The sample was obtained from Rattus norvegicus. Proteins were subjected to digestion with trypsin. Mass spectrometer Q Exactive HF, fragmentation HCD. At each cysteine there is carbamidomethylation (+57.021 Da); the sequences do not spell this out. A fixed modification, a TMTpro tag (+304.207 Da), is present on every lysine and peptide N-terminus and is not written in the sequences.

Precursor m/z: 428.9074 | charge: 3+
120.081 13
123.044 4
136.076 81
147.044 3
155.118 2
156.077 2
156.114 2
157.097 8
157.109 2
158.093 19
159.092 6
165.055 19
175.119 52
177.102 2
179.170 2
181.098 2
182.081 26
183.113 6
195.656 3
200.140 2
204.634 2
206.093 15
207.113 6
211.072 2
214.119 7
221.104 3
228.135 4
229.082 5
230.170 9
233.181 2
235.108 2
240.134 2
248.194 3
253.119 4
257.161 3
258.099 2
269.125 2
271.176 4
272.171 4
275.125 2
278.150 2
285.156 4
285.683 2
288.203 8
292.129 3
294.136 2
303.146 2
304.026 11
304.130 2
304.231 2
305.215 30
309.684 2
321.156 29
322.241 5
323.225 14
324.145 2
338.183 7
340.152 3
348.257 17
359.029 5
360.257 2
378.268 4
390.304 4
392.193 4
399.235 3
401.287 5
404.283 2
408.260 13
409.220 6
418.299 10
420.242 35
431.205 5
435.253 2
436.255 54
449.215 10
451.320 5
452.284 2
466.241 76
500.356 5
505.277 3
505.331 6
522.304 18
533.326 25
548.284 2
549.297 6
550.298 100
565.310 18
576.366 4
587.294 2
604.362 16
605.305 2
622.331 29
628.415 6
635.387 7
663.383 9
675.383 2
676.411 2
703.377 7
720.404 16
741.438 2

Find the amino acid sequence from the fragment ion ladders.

Precursor m/z 428.9074 at 3+ works out to 1283.700 Da neutral mass.

Reading the y ions from the C-terminus, with water plus a proton (19.018) as the start:
y1 175.119: +156.101 = R
y2 338.183: +163.064 = Y
y3 409.220: +71.037 = A
y4 466.241: +57.021 = G
y5 565.310: +99.069 = V
y6 622.331: +57.021 = G
MH+ - last y ion: 662.38 = a gap that this step does not resolve

b series, read from the N-terminus, starting from a proton (1.007):
b1 436.255: +435.248 = M with the terminal +304.21
b2 550.298: +114.043 = N
b3 663.383: +113.085 = L/I
b4 720.404: +57.021 = G

MNLGVGAYR is the matched peptide, and its calculated mass is 1283.698 Da. The mass differences alone cannot distinguish L from I.

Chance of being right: 0.99
Labelled peaks: 136.076 -> immonium Y, 157.097 -> GV internal, 157.109 -> y1-H2O, 158.093 -> y1-NH3, 175.119 -> y1, 200.140 -> NL-CO internal, 207.113 -> AY-CO internal, 214.119 -> GVG internal, 228.135 -> NL internal, 235.108 -> AY internal, 285.156 -> NLG internal, 292.129 -> GAY internal, 305.215 -> tag ion, 321.156 -> y2-NH3, 338.183 -> y2, 392.193 -> y3-NH3, 408.260 -> a1, 409.220 -> y3, 436.255 -> b1, 449.215 -> y4-NH3, 466.241 -> y4, 522.304 -> a2, 548.284 -> y5-NH3, 550.298 -> b2, 565.310 -> y5, 605.305 -> y6-NH3, 622.331 -> y6, 635.387 -> a3, 663.383 -> b3, 703.377 -> b4-NH3, 720.404 -> b4